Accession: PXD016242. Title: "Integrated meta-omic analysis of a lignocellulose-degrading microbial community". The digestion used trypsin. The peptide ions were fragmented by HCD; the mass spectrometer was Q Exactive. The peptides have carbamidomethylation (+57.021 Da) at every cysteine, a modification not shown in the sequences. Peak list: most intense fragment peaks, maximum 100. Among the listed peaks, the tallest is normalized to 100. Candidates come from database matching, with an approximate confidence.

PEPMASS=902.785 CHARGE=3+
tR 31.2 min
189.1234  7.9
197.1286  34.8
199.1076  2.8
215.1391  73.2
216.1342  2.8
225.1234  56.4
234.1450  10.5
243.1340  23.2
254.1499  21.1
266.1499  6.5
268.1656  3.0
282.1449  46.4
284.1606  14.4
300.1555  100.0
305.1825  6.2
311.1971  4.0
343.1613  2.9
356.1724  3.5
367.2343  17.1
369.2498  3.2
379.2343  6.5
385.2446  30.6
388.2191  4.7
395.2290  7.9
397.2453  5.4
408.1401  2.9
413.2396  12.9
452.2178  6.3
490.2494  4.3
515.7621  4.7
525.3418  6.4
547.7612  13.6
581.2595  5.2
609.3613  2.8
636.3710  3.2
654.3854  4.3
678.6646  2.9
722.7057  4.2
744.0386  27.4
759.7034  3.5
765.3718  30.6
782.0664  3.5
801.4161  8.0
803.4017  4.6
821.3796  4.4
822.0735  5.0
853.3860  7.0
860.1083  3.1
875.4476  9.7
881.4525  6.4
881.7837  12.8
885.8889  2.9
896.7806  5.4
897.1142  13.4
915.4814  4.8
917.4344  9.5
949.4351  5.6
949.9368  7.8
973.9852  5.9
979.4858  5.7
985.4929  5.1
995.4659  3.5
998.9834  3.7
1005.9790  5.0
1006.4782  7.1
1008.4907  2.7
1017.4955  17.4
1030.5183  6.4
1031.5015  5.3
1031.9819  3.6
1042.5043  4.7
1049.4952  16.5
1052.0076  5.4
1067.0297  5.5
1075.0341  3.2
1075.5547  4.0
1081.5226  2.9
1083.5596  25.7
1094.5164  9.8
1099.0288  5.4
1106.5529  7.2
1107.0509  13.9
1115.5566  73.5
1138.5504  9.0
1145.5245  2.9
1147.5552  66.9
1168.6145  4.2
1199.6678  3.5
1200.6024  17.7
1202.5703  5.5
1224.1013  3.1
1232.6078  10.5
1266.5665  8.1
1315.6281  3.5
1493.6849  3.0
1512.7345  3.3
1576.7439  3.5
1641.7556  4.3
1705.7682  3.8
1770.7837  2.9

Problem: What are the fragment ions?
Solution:
- 197.1286: internal-PV
- 215.1391: a(2)
- 216.1342: y(2)-H2O
- 225.1234: b(2)-H2O
- 234.1450: y(2)
- 243.1340: b(2)
- 266.1499: internal-PVS-H2O
- 268.1656: internal-GLP
- 282.1449: b(3)-H2O
- 284.1606: internal-PVS
- 300.1555: b(3)
- 305.1825: y(3)
- 367.2343: internal-GLPV
- 385.2446: a(4)
- 388.2191: y(4)-CH4SO
- 395.2290: b(4)-H2O
- 397.2453: internal-LPVS
- 413.2396: b(4)
- 452.2178: y(4)
- 490.2494: y(8)^2
- 515.7621: y(9)-CH4SO^2
- 525.3418: internal-PVSLK
- 547.7612: y(9)^2
- 581.2595: y(5)
- 609.3613: b(6)
- 654.3854: internal-PVSLKE
- 822.0735: y(22)^3
- 881.4525: prec-CH4SO^3
- 881.7837: prec-CH4SO^3+i
- 896.7806: prec-H2O^3
- 897.1142: prec-NH3^3
- 917.4344: y(16)-CH4SO^2
- 949.4351: y(16)^2
- 949.9368: y(16)^2+i
- 973.9852: y(17)-CH4SO^2
- 979.4858: y(8)
- 1005.9790: y(17)^2
- 1006.4782: y(17)^2+i
- 1017.4955: y(18)-CH4SO^2
- 1030.5183: y(9)-CH4SO
- 1049.4952: y(18)^2
- 1067.0297: y(19)-CH4SO^2
- 1094.5164: y(9)
- 1099.0288: y(19)^2
- 1115.5566: y(20)-CH4SO^2
- 1138.5504: y(20)-H2O^2
- 1147.5552: y(20)^2
- 1200.6024: y(22)-CH4SO^2
- 1202.5703: y(11)-CH4SO
- 1224.1013: y(22)-NH3^2
- 1232.6078: y(22)^2
- 1266.5665: y(11)
- 1493.6849: y(13)
- 1705.7682: y(15)-CH4SO

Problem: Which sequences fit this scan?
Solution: EIGLPVSLKEM[Oxidation]NIGDDRLEEM[Oxidation]ASK - secure, 99%